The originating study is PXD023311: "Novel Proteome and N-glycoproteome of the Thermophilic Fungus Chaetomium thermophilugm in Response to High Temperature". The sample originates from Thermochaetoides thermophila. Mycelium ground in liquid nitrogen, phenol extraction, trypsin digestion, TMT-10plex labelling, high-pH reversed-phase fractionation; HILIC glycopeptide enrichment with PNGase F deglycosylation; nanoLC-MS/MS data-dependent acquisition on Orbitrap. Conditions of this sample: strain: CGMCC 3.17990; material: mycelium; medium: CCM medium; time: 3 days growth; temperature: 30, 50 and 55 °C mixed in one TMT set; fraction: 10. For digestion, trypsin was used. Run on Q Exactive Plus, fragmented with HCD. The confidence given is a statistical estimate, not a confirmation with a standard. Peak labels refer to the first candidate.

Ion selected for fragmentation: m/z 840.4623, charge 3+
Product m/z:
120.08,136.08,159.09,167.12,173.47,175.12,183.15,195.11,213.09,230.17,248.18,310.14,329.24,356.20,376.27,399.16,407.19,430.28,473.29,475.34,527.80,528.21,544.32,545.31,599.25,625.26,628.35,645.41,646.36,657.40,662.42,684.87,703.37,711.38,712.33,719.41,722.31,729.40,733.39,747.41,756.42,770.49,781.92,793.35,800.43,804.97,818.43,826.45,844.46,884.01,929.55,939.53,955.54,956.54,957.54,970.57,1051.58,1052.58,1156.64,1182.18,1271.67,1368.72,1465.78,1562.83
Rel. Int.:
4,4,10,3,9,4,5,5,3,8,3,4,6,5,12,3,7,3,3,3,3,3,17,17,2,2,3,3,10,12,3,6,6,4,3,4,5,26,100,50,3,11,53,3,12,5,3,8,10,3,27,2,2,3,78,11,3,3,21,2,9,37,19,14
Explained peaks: [(175.12, "y1 +R"), (544.32, "y5"), (657.40, "y6 +I"), (770.49, "y7 +L"), (970.57, "y9 +EA"), (1156.64, "y10 +W"), (1271.67, "y11 +D"), (1368.72, "y12 +P"), (684.87, "y12²⁺"), (1465.78, "y13 +P"), (733.39, "y13²⁺"), (1562.83, "y14 +P"), (781.92, "y14²⁺"), (329.24, "b1 +(+229.16)-V"), (430.28, "b2 +T"), (545.31, "b3 +D"), (646.36, "b4 +T"), (747.41, "b5 +T"), (844.46, "b6 +P"), (957.54, "b7 +I"), (628.35, "b4-H2O"), (729.40, "b5-H2O"), (826.45, "b6-H2O"), (939.53, "b7-H2O"), (719.41, "a5"), (929.55, "a7"), (167.12, "PP-CO internal"), (195.11, "PP internal"), (213.09, "PD internal"), (310.14, "PPD internal"), (399.16, "PDW internal"), (407.19, "PPPD internal"), (528.21, "PDWE internal"), (599.25, "PDWEA internal"), (625.26, "PPDWE internal"), (712.33, "PDWEAL internal"), (722.31, "PPPDWE internal"), (159.09, "imm(W)"), (230.17, "cleaved tag")]
Top hit: (+229.16)-VTDTTPIPPPDWEALIGQIAR, almost certain, 99%
PTMs: a TMT 6/10/11-plex tag on the N-terminus; Error: +0.7 ppm; Share of listed intensity explained: 85%; Backbone bonds with an ion: 16 of 20; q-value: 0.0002; Source protein: Replication factor C subunit 5 (CTHT_0013780, G0S1J1); Protein positions: 240-260